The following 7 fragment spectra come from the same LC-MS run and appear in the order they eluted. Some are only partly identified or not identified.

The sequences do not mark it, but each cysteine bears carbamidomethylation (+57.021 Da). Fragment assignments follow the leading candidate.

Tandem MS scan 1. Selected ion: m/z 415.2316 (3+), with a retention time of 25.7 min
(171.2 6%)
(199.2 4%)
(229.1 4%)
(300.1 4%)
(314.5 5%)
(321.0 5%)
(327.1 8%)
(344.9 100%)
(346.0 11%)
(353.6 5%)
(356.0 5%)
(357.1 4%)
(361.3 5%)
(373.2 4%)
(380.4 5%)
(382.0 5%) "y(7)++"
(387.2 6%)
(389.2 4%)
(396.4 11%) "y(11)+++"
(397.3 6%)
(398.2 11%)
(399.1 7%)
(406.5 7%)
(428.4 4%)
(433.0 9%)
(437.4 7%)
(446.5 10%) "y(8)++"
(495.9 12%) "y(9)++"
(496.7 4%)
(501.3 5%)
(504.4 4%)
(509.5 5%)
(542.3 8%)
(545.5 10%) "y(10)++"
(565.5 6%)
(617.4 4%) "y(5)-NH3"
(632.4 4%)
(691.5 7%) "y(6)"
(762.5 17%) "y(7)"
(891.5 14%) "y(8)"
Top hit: GPVVEAGFRSPK
Estimated confidence: probable, 85%

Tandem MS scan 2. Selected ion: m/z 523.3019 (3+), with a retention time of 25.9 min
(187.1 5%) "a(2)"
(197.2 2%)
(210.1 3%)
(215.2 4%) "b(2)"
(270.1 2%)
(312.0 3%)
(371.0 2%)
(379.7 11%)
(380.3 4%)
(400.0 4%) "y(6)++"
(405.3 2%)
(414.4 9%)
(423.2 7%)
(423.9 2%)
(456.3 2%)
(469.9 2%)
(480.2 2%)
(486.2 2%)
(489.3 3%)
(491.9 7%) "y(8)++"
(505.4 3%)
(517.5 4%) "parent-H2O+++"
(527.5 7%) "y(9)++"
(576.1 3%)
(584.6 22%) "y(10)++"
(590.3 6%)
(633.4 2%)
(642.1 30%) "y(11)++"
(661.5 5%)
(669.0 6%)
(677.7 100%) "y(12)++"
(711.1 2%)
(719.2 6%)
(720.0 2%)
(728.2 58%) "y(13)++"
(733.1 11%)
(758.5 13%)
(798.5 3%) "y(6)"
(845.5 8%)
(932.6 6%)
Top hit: LTADNAALPEKLRR
Estimated confidence: secure, 98%

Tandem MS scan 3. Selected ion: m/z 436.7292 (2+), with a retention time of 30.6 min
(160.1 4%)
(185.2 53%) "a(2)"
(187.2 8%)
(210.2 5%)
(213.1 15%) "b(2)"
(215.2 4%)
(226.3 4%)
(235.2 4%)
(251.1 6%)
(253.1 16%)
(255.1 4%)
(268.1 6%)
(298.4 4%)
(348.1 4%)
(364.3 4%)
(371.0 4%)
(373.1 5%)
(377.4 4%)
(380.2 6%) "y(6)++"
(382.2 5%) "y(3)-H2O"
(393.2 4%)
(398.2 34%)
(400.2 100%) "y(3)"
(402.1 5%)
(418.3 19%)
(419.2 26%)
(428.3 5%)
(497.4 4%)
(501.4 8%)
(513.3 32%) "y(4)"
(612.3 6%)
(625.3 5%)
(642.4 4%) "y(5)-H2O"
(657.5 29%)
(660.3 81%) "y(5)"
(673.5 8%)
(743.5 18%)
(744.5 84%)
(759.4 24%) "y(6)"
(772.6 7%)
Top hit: LVFIHDE
Estimated confidence: favoured, 75%

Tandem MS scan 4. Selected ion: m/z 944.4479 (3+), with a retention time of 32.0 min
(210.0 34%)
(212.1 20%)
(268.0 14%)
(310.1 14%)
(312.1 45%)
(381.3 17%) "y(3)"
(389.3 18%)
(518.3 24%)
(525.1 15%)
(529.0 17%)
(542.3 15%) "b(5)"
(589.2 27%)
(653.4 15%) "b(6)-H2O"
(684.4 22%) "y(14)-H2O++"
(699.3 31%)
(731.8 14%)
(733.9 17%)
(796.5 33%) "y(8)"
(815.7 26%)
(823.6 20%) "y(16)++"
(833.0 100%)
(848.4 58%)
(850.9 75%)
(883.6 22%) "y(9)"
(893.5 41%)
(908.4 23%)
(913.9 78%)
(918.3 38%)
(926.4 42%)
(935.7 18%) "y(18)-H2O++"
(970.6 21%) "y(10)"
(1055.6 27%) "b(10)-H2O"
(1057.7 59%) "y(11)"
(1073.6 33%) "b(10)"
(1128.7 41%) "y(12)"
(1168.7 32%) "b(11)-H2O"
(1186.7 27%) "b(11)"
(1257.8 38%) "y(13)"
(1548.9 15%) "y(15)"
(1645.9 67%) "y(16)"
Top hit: QQATIESGEEIPYQEASSSGATSVSFK
Estimated confidence: probable, 90%

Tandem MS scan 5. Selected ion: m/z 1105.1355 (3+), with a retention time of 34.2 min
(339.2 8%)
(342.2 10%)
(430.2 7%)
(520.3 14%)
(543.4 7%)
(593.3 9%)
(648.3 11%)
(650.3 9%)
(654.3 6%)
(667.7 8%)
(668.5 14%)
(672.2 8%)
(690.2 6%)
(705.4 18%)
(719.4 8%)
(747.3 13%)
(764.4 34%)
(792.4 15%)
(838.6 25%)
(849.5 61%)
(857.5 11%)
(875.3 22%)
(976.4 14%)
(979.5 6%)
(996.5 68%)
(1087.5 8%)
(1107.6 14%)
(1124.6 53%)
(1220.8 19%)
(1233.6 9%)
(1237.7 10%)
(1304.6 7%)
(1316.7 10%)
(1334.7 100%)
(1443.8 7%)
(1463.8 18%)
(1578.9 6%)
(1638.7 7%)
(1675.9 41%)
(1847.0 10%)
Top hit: none found

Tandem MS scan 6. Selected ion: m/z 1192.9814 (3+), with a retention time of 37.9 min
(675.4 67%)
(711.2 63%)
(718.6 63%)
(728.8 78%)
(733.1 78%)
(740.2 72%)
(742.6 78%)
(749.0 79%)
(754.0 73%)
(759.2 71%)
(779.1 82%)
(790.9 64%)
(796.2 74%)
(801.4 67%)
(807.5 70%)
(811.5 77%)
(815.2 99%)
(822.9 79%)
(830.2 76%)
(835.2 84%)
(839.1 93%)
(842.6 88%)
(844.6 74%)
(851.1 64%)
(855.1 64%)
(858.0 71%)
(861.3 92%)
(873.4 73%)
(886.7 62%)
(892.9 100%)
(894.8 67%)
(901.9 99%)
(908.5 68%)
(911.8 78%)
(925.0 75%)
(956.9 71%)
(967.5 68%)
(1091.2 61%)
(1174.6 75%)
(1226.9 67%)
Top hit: no confident match

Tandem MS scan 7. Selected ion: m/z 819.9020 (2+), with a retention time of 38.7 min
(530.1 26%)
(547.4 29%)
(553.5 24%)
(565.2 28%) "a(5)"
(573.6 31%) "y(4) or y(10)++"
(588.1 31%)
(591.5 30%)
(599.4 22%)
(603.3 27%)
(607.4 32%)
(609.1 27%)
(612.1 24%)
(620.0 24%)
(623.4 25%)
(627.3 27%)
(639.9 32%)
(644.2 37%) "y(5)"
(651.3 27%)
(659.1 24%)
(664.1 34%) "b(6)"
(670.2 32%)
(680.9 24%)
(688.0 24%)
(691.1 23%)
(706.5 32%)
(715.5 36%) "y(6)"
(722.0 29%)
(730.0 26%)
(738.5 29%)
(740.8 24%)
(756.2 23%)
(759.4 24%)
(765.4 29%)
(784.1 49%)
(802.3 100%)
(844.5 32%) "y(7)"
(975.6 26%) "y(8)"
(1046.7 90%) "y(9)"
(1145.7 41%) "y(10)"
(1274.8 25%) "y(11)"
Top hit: SNYEVAMEAAWLVR
Estimated confidence: secure, 99%

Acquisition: The study cultivates the Antarctic nanohaloarchaeon Candidatus Nanohaloarchaeum antarcticus and shows it depends on the haloarchaeal host Halorubrum lacusprofundi. Proteomics of an enrichment co-culture rich in the nanohaloarchaeon assessed its metabolic pathways and the very large SPEARE protein. Protein from one culture was separated by gel electrophoresis into molecular-weight slices, and each slice was analysed. The sample: run type: fraction series; organism: Candidatus Nanohaloarchaeum antarcticus with Halorubrum lacusprofundi (enrichment co-culture); material: cells (whole cell protein extract); extract: SDS-PAGE gel slice, in-gel trypsin digest; fraction: gel slice above 315 kDa. Proteolysis was carried out with trypsin. The peptides were measured on Orbitrap Fusion Lumos. Fragments were measured at unit resolution, so match them within 0.5 m/z.